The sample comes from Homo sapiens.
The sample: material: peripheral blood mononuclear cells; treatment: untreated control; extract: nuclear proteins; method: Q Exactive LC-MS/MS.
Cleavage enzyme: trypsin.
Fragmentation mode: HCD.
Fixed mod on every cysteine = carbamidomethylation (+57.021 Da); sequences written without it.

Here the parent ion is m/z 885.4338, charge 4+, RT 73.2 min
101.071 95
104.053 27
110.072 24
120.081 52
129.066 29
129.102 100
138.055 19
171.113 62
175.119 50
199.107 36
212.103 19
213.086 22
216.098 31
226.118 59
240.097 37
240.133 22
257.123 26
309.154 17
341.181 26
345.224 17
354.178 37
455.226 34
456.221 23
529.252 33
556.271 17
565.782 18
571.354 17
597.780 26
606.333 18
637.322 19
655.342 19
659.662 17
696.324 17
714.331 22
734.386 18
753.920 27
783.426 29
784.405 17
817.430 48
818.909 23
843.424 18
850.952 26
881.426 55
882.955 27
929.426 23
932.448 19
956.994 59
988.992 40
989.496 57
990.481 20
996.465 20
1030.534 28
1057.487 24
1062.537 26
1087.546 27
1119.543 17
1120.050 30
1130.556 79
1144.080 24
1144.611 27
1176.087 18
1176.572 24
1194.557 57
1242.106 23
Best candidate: TPQQTSASQQMLNFPDKGKEKPTDM(+15.99)QNFGLR (99%)
Elemental formula: C150H240N44O51S2; Calculated mass: 3537.6981 Da; Bond coverage: 19 of 30; Protein: SWI/SNF complex subunit SMARCC2 (SMARCC2, Q8TAQ2); Location: 548-578; Species: Homo sapiens; Neutral mass: 3537.706 Da; Residues the ladder does not order: T1-P2, S6-A7, S8-Q9, P15-D16, G18-K21, P22-T23, N27-F28, G29-L30
Peak assignments: 175.119 y1 | 345.224 y3 | 606.333 y5 | 734.386 y6 | 881.426 y7 | 996.465 y8 | 1194.557 y10 | 597.780 y10^2+ | 818.909 y14^2+ | 882.955 y15^2+ | 988.992 y17^2+ | 659.662 y17^3+ | 1062.537 y18^2+ | 1119.543 y19^2+ | 1176.087 y20^2+ | 784.405 y20^3+ | 199.107 b2 | 455.226 b4 | 556.271 b5 | 714.331 b7 | 929.426 b9 | 1057.487 b10 | 817.430 y7-CH4SO | 1130.556 y10-CH4SO | 565.782 y10-CH4SO^2+ | 850.952 y15-CH4SO^2+ | 956.994 y17-CH4SO^2+ | 1030.534 y18-CH4SO^2+ | 1087.546 y19-CH4SO^2+ | 309.154 b3-H2O | 696.324 b7-H2O | 171.113 a2 | 341.181 internal PDK | 354.178 internal PQQ | 655.342 internal PDKGKE | 101.071 immonium Q | 104.053 immonium M | 120.081 immonium F | 989.496 y17^2+ 13C | 1120.050 y19^2+ 13C